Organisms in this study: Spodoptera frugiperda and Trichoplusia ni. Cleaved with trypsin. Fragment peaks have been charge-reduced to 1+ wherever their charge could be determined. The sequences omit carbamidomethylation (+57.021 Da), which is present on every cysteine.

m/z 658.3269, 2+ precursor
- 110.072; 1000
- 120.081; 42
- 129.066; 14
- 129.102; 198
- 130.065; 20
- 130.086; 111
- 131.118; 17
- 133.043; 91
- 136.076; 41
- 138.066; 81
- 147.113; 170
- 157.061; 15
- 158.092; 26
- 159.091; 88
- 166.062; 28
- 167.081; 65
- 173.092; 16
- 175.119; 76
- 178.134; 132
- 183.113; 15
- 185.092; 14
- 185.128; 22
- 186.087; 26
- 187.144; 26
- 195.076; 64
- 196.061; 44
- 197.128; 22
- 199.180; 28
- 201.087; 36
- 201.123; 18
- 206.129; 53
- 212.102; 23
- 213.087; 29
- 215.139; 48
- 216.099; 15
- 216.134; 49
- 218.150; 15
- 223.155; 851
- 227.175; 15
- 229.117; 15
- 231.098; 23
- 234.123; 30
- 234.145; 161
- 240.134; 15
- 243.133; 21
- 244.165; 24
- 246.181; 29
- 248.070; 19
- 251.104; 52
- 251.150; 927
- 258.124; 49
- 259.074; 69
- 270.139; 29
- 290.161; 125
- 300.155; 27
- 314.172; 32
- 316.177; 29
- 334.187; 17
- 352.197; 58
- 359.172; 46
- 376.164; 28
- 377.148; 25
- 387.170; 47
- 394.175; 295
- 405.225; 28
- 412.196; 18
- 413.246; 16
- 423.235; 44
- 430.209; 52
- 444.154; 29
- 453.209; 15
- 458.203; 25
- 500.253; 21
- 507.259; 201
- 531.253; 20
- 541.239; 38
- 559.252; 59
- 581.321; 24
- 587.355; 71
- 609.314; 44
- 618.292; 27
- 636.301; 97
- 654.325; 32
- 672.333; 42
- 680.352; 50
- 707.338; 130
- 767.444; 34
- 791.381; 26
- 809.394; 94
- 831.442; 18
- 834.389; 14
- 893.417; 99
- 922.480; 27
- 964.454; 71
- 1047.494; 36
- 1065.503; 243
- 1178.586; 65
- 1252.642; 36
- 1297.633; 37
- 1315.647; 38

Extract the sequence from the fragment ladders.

The precursor m/z of 658.3269 at charge 2+ translates to a neutral mass of 1314.639 Da.

Beginning at water plus a proton (19.018), read the y ions from the C-terminus:
y1 147.113: +128.095 = K
y2 234.145: +87.032 = S
y3 394.175: +160.030 = C(+57.02)
y4 507.259: +113.084 = L/I
y5 636.301: +129.042 = E
y6 707.338: +71.037 = A
y7 893.417: +186.079 = W
y8 964.454: +71.037 = A
y9 1065.503: +101.049 = T
y10 1178.586: +113.083 = L/I
How far from the last y ion to MH+? 137.06 = H

The b series is read from the N-terminus and starts from a proton (1.007):
b2 251.150: +250.143 = maybe H + L/I; order not shown
b3 352.197: +101.047 = T
b4 423.235: +71.038 = A
b5 609.314: +186.079 = W
b6 680.352: +71.038 = A
b7 809.394: +129.042 = E
b8 922.480: +113.086 = L/I
Mass difference, last b ion to MH+ minus H2O: 375.16 = a gap of unknown composition

The peptide comes out as HLTAWAELCSK, calculated mass 1314.639 Da. The mass differences alone cannot distinguish L from I.

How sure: confident
Peak identities: H immonium 110.072, y1-H2O 129.102, y1-NH3 130.086, C(cam) immonium 133.043, y1 147.113, W immonium 159.091, internal-TA 173.092, internal-LT-CO 187.144, internal-LT-H2O 197.128, internal-AE 201.087, internal-LT 215.139, y2-H2O 216.134, a2 223.155, y2 234.145, internal-EL 243.133, internal-CS 248.070, b2 251.150, internal-AW 258.124, internal-AEL 314.172, b3-H2O 334.187, b3 352.197, internal-TAW 359.172, y3-H2O 376.164, y3-NH3 377.148, y3 394.175, b4-H2O 405.225, b4 423.235, internal-TAWA 430.209, internal-AWAE 458.203, internal-WAEL 500.253, y4 507.259, a5 581.321, b5 609.314, y5-H2O 618.292, y5 636.301, b6 680.352, y6 707.338, b7-H2O 791.381, b7 809.394, y7 893.417, b8 922.480, y8 964.454, y9-H2O 1047.494, y9 1065.503, y10 1178.586, parent 1315.647